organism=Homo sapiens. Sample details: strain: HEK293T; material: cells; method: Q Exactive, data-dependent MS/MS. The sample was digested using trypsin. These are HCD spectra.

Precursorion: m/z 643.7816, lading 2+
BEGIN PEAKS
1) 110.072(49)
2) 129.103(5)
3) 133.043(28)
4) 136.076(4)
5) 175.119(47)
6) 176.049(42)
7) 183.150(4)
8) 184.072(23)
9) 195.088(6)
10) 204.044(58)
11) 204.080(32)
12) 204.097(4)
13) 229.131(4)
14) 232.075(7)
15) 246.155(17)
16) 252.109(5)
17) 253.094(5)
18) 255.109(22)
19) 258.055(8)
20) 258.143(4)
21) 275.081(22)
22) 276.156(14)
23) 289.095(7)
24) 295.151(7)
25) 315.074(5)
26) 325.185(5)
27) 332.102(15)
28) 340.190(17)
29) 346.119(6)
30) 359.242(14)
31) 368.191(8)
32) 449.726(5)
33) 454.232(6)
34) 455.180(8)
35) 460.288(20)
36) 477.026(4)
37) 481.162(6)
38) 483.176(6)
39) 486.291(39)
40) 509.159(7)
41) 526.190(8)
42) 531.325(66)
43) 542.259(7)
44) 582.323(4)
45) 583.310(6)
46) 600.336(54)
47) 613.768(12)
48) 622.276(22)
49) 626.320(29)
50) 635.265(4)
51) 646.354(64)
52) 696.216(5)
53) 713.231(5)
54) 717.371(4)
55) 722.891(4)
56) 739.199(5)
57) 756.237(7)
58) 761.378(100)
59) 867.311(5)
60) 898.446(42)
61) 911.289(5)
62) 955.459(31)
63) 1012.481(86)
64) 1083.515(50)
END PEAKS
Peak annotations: 175.119 (y1), 246.155 (y2), 359.242 (y3), 460.288 (y4), 531.325 (y5), 646.354 (y6), 761.378 (y7), 898.446 (y8), 449.726 (y8^2), 955.459 (y9), 1012.481 (y10), 1083.515 (y11), 542.259 (y11^2), 204.044 (b1), 275.081 (b2), 332.102 (b3), 526.190 (b5), 756.237 (b7), 229.131 (y2-NH3), 176.049 (a1), 635.265 (p-NH3^2), 195.088 (internal GH), 252.109 (internal GGH), 253.094 (internal HD), 110.072 (imm H), 133.043 (imm C(cam))
Best match: [Carbamyl]-C[Carbamidomethyl]AGGHDDATLAR, probability 99%
Elemental formula: C49H79N19O20S | Calculated monoisotopic mass: 1285.5469 Da | Mass error: +1.3 ppm | Matched intensity: 66% | Bond coverage: 11 of 11 | Source protein: DNA ligase 3 (LIG3, P49916) | Position in protein: 729-740